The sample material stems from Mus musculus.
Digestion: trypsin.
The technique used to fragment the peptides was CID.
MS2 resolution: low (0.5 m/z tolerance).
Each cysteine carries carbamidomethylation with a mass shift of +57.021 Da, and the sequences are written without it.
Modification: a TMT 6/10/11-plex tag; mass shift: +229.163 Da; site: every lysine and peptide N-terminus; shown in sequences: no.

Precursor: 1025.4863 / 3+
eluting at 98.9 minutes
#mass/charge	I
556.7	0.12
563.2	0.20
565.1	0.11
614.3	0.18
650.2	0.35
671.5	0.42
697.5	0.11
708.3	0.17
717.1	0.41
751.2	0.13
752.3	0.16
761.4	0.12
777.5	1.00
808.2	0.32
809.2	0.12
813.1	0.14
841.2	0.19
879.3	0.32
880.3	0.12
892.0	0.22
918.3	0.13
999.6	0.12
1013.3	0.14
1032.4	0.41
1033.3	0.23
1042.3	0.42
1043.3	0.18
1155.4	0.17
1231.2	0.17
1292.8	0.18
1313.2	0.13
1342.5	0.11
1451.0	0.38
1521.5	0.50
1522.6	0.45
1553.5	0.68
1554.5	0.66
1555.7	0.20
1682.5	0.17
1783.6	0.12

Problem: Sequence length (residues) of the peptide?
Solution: Peptide length = 24 residues.

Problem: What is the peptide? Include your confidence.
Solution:
1. WFSPGNNPYTGAPDWLYAGHYFER 99%

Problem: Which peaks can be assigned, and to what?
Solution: 563.2 is b2+ | 565.1 is b8++ | 614.3 is y4+ | 650.2 is b3+ | 671.5 is y10++ | 697.5 is b10++ | 751.2 is y5+ | 752.3 is b12-H2O++ | 761.4 is b12++ | 777.5 is y12++ | 808.2 is y6+ | 809.2 is y6+ isotope | 813.1 is y13++ | 841.2 is y14++ | 879.3 is y7+ | 880.3 is y7+ isotope | 892.0 is y15++ | 918.3 is b6+ | 1013.3 is y17-NH3++ or y17-H2O++ | 1032.4 is b7+ | 1033.3 is b7+ isotope | 1042.3 is y8+ | 1043.3 is y8+ isotope | 1155.4 is y9+ | 1231.2 is b20++ | 1451.0 is b23++ | 1521.5 is b12+ | 1522.6 is b12+ isotope | 1553.5 is y12+ | 1554.5 is y12+ isotope